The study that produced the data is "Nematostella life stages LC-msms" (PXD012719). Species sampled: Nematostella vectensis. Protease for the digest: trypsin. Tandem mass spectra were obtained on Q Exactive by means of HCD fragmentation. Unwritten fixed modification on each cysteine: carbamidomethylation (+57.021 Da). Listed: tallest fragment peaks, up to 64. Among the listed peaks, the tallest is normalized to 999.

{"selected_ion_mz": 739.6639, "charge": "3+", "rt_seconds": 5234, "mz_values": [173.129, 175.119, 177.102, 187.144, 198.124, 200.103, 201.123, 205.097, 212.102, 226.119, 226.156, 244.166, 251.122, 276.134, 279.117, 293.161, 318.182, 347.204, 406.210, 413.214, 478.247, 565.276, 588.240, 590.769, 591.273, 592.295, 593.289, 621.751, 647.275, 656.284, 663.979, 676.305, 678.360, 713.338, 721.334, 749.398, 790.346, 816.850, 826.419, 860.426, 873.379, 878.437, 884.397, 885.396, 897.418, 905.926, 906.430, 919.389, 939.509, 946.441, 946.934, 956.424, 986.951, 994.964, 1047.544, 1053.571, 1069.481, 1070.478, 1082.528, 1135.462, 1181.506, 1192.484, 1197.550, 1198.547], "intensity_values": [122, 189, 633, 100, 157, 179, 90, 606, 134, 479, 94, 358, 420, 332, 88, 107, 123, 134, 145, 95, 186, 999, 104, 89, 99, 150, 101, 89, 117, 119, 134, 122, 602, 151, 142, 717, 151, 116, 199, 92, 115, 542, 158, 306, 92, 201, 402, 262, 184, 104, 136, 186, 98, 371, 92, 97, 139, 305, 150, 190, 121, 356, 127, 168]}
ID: FADRADNETDGFEAISMATR
Confidence in the match: high
Other possibilities: none
Mods: none; Molecular formula: C92H141N27O35S; Theoretical neutral mass: 2215.9804 Da; Error: -4.7 ppm; Cleavages seen: 13 of 19; Protein: VWFA domain-containing protein (NEMVEDRAFT_v1g225879, A8DW18); Protein positions: 124-143; Protein's organism: Nematostella vectensis; Neutral mass: 2215.970 Da
Ions assigned:
y1: 175.12
y3: 347.20
y4: 478.25
y5: 565.28
y6: 678.36
y7: 749.40
y8: 878.44
y10: 1082.53
y11: 1197.55
b6: 676.31
b7: 790.35
b8: 919.39
b10: 1135.46
b11: 1192.48
y8-H2O: 860.43
y11-NH3 2+: 590.77
y11-NH3 2+ M+1: 591.27
y11 M+1: 1198.55
Likely interfering peptide: MFQNAYEWCVK/2 at m/z 738.32, with b2 279.12, y3 406.21, y5 721.33, y6 884.40, y8 1069.48